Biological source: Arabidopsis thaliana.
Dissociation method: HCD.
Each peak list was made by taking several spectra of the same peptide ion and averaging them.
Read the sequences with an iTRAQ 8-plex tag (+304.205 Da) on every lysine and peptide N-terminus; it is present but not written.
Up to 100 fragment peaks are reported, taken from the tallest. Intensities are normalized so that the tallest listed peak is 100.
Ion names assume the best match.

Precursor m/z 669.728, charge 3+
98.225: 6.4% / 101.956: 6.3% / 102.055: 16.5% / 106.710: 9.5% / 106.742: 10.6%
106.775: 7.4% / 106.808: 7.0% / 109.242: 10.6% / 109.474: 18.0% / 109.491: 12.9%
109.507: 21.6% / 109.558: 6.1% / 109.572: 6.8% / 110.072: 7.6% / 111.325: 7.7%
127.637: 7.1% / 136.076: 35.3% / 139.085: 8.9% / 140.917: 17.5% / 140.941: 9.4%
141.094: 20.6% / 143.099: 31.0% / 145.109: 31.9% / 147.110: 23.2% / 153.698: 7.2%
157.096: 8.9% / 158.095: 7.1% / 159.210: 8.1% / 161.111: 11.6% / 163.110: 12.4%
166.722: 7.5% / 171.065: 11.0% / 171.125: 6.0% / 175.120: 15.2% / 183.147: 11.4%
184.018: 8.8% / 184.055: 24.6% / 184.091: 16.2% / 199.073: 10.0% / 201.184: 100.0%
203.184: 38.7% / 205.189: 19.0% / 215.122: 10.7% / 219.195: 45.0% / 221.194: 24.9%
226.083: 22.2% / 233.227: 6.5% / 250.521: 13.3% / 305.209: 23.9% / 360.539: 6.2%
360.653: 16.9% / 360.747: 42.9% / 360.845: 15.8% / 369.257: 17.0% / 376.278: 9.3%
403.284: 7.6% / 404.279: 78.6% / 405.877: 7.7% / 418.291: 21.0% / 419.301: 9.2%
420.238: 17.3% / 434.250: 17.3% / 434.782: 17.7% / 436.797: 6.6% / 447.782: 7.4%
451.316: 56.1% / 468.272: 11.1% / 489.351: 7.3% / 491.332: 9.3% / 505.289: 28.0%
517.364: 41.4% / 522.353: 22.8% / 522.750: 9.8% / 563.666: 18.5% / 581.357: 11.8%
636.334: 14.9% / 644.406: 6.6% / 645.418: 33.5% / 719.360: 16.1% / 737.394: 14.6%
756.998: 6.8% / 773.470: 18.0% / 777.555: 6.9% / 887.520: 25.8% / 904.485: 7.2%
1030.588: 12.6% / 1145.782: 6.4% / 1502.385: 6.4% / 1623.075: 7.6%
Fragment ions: {"451.32": "y1", "522.35": "y2", "404.28": "b1", "517.36": "b2", "645.42": "b3", "887.52": "b5", "737.39": "y10-NH3 2+", "102.06": "imm. E", "305.21": "tag ion"}
Likeliest peptide: VIQQNIENELAK (0.99)
Chemical formula: C74[13C]14H151N23[15N]2O27
Backbone bonds with an ion: 6 of 11
Source protein: Chaperone protein ClpB3, chloroplastic (CLPB3, Q9LF37)
Location: 904-915
Organism: Arabidopsis thaliana
Residues whose order the peaks leave open: Q4-N5, I6-L10